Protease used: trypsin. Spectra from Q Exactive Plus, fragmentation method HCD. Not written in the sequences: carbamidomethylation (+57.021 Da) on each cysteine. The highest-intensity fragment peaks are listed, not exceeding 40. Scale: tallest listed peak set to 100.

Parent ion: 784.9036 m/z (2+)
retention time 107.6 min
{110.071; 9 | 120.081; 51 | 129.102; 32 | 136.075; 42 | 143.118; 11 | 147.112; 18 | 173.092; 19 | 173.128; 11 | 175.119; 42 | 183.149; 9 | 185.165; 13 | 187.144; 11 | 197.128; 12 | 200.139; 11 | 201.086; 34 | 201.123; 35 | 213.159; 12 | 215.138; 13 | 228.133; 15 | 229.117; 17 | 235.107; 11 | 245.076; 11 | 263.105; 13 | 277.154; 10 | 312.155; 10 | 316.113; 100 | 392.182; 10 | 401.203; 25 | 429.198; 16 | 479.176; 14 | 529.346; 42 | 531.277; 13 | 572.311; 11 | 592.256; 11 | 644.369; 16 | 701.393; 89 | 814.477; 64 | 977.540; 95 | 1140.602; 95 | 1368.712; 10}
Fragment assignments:
316.113 → b(3)
977.540 → y(8)
1140.602 → y(9)
701.393 → y(6)
814.477 → y(7)
136.075 → immonium Y
529.346 → y(4)
175.119 → y(1)
201.123 → int DI-CO
201.086 → b(2)
401.203 → a(4)
173.092 → a(2)
229.117 → int DI
644.369 → y(5)
429.198 → b(4)
245.076 → int ED
592.256 → b(5)
277.154 → int IY
392.182 → int DIY
1368.712 → y(11)
Sequence: AEDIYYIGDLIQR (99%)
Calculated monoisotopic mass: 1567.7882 Da | Error: +2.8 ppm | Matched intensity: 72% | Backbone bonds with an ion: 9 of 12 | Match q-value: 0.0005 | Measured neutral mass: 1567.793 Da | Residues whose order the peaks leave open: A1-E2, L10-Q12